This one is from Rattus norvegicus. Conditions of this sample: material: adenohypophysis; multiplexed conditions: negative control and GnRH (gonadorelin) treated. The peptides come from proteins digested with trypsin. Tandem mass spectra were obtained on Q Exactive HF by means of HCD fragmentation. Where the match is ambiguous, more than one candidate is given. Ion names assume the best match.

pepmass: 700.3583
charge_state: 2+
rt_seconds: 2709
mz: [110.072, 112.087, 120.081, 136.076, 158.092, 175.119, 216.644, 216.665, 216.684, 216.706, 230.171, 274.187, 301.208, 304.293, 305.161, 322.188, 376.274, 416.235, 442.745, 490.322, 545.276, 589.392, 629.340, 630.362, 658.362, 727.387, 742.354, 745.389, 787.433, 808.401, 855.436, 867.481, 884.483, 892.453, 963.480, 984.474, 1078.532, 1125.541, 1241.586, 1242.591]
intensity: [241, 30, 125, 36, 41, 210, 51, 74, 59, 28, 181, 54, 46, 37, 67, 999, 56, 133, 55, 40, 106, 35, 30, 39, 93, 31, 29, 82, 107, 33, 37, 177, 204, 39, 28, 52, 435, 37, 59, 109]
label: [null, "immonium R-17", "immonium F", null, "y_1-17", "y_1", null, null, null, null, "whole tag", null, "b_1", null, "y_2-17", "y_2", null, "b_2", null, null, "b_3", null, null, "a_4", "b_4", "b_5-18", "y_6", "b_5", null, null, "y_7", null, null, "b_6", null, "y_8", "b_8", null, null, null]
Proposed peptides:
#1 [TMT6plex]-ADEISFADFR | 99%
Modifications: a TMT 6/10/11-plex tag on the N-terminus
Elemental formula: C60[13C]4H95N14[15N]O20
Calculated monoisotopic mass: 1398.6982 Da
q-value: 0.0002
Protein: Rab3 GTPase-activating protein catalytic subunit (Rab3gap1, F1LP59)
Measured neutral mass: 1398.702 Da
Residues the ladder does not order: A7-D8